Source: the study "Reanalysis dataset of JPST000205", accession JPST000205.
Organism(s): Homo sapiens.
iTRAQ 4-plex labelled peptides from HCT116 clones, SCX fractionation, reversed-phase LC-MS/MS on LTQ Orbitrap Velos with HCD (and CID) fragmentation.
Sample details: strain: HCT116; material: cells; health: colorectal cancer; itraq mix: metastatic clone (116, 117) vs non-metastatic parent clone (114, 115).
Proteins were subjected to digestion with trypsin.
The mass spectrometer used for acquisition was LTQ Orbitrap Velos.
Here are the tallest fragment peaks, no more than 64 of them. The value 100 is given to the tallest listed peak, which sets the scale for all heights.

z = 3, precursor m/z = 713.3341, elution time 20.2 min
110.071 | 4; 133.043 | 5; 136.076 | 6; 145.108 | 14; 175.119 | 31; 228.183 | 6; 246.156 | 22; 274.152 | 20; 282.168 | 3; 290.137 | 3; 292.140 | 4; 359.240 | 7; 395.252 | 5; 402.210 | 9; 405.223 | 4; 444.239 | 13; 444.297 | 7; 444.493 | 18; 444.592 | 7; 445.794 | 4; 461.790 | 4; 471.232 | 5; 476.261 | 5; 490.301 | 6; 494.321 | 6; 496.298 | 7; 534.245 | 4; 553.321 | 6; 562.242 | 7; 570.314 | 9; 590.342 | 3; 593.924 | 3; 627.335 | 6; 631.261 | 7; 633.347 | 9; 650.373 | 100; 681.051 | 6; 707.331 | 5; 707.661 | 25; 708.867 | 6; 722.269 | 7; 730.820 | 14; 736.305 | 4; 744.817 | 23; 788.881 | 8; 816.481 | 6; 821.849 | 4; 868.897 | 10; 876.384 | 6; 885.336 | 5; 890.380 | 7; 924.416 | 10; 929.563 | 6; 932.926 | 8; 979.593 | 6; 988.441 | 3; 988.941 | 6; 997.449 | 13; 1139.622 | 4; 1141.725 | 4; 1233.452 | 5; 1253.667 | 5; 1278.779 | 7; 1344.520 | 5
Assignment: (itraq4)-EQC(cam)C(cam)YNC(cam)GK(itraq4)PGHLAR (99%)
Elemental formula: C82[13C]6H140N28[15N]2O26S3
Precursor mass error: -2.5 ppm
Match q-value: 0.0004
Protein: CCHC-type zinc finger nucleic acid binding protein (CNBP, P62633)
Precursor neutral mass: 2136.980 Da
Assignments: immonium H = 110.07, immonium C(cam) = 133.04, immonium Y = 136.08, cleaved tag = 145.11, y1+ = 175.12, y2+ = 246.16, b1+ = 274.15, internal PGH = 292.14, y3+ = 359.24, b2+ = 402.21, internal PGHL = 405.22, y7++ = 461.79, internal PGHLA = 476.26, y8++ = 490.30, y4+ = 496.30, a3+ = 534.25, y5+ = 553.32, b3+ = 562.24, y9++ = 570.31, y10++ = 627.34, y6-NH3+ = 633.35, y6+ = 650.37, p-H2O+++ = 707.33, p-NH3+++ = 707.66, y11++ = 708.87, b4+ = 722.27, b9-NH3++ = 736.31, b9++ = 744.82, y12++ = 788.88, b11++ = 821.85, y13++ = 868.90, b5+ = 885.34, b12++ = 890.38, y14-NH3++ = 924.42, y14++ = 932.93, y8+ = 979.59, y9+ = 1139.62, y10+ = 1253.67
Likely also present: (itraq4)-HLVLAGGSK(itraq4)PR, 2+, precursor 711.94. Ions: b2+ = 395.25, b3+ = 494.32, y7+ = 816.48, y8+ = 929.56, y10+ = 1141.73